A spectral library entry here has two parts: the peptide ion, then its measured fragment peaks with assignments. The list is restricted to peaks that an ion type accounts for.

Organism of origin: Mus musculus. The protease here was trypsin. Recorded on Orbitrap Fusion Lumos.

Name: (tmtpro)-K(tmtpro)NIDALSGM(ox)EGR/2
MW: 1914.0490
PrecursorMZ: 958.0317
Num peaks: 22
175.1183 9 y1
232.1396 27 y2
305.2136 8 whole tag
361.1818 8 y3
501.2403 8 y5-CH4SO
588.2729 8 y6-CH4SO
652.2691 5 y6
701.3569 5 y7-CH4SO
737.5156 21 b1
772.3924 100 y8-CH4SO
836.3909 33 y8
851.5583 10 b2
887.4194 9 y9-CH4SO
936.6478 8 a3
964.6413 9 b3
1000.5020 6 y10-CH4SO
1079.6675 64 b4
1114.5449 17 y11-CH4SO
1150.7050 11 b5
1178.5414 5 y11
1263.7876 14 b6
1407.8402 8 b8
Estimated probability: 0.99

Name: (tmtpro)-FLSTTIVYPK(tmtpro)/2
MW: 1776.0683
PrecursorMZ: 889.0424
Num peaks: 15
120.0808 7 imm(F)
305.2138 47 whole tag
424.2884 14 a1
451.3193 49 y1
452.2823 34 b1
548.3721 100 y2
565.3654 18 b2
652.3985 10 b3
711.4346 34 y3
753.4487 10 b4
810.4976 16 y4
854.4861 18 b5
949.5677 13 b6-H2O
967.5828 10 b6
1066.6432 14 b7
Estimated probability: 0.99